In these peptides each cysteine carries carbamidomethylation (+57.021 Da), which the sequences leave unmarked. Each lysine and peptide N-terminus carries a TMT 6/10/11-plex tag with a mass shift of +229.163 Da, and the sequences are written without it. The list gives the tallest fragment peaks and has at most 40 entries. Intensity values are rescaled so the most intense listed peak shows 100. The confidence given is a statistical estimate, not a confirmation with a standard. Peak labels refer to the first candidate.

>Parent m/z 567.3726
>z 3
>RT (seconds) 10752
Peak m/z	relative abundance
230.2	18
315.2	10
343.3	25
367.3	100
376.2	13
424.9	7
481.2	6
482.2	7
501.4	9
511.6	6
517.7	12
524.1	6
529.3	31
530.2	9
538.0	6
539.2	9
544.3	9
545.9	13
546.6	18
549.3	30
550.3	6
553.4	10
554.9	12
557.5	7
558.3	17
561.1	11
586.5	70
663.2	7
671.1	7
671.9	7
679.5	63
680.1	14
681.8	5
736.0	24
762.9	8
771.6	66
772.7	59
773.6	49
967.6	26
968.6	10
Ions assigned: y1+ (376.2), y2++ (367.3), y3++ (424.9), y4++ (481.2), y5++ (538.0), y6++ (586.5), y7++ (679.5), b1+ (343.3), b2+ (529.3), b6+ (967.6), b7++ (663.2), a1+ (315.2), a2+ (501.4), b2+ isotope (530.2), b6+ isotope (968.6)
Match: LWPLLDKK (confidence 0.99)
PTMs: only the fixed ones
Formula: C74[13C]12H141N14[15N]3O17
Monoisotopic mass: 1699.1005 Da
Mass error: -2.7 ppm
Intensity explained: 48%
Bonds covered: 7 of 7
Organism: Rattus norvegicus
Precursor neutral mass: 1699.096 Da
Peptide ends: one end was not made by the enzyme
Order taken from the database: none

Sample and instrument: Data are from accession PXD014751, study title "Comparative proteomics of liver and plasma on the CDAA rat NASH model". Sample: Rattus norvegicus. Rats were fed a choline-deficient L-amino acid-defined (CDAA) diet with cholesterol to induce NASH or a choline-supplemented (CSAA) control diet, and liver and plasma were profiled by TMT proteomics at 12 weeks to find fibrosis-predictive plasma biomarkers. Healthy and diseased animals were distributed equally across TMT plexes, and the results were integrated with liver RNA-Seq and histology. Conditions of this sample: strain: Han Wistar (RjHan:WI); time: 12 weeks on diet; diet: CDAA and CSAA animals mixed in one TMT plex. The protease here was trypsin. Fragmentation was carried out by CID, with Orbitrap Fusion Lumos as the instrument. Fragment tolerance: 0.5 m/z.